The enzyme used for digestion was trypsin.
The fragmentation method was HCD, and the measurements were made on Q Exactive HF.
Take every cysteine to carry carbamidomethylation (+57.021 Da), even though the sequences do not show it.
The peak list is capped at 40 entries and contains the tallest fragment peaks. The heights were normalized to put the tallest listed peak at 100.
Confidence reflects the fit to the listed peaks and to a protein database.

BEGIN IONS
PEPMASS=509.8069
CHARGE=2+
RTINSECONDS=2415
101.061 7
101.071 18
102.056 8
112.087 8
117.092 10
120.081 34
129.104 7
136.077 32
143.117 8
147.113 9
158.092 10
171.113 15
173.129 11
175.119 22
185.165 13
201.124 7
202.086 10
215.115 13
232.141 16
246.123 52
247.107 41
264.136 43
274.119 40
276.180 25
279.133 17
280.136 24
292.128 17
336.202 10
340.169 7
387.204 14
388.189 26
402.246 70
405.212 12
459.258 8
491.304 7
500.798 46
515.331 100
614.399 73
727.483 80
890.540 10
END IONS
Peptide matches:
- QYLVIGLGR (0.99)
Chemical formula: C47H79N13O12
Calculated monoisotopic mass: 1017.5971 Da
Intensity explained: 69%
Observed mass: 1017.599 Da
Order not fixed by the main ion series: G6-L7
Fragment assignments: 101.071 [a1+]; 112.087 [immonium R-NH3]; 136.077 [immonium Y]; 143.117 [internal IG-CO]; 158.092 [y1-NH3+]; 171.113 [internal IG]; 175.119 [y1+]; 215.115 [y2-NH3+]; 232.141 [y2+]; 264.136 [a2+]; 274.119 [b2-H2O+]; 292.128 [b2+]; 387.204 [b3-H2O+]; 388.189 [b3-NH3+]; 402.246 [y4+]; 405.212 [b3+]; 500.798 [p-H2O++]; 515.331 [y5+]; 614.399 [y6+]; 727.483 [y7+]; 890.540 [y8+]